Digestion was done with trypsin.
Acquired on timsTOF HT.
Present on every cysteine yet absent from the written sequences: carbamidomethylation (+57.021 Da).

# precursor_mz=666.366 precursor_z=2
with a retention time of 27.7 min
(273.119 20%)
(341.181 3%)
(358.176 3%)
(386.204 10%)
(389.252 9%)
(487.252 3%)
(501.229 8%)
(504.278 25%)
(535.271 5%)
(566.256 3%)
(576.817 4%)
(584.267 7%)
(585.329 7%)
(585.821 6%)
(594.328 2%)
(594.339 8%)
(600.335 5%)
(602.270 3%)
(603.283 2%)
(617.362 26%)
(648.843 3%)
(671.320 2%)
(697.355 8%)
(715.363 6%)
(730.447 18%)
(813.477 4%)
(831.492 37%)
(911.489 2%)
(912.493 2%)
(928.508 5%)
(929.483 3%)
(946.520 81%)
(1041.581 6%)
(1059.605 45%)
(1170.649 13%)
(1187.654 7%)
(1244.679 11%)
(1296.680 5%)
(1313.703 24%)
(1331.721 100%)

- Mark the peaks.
  273.119 (b3) | 386.204 (b4) | 389.252 (y3) | 487.252 (y4-NH3) | 501.229 (b5) | 504.278 (y4) | 584.267 (b6-H2O) | 585.329 (y10-H2O^2) | 585.821 (y10-NH3^2) | 594.339 (y10^2) | 600.335 (y5-NH3) | 617.362 (y5) | 697.355 (b7-H2O) | 715.363 (b7) | 730.447 (y6) | 813.477 (y7-H2O) | 831.492 (y7) | 928.508 (y8-H2O) | 946.520 (y8) | 1059.605 (y9) | 1187.654 (y10) | 1244.679 (y11) | 1331.721 (parent)

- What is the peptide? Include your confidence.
  SGQIN[Deamidated]TIIDNKK
How sure: 99%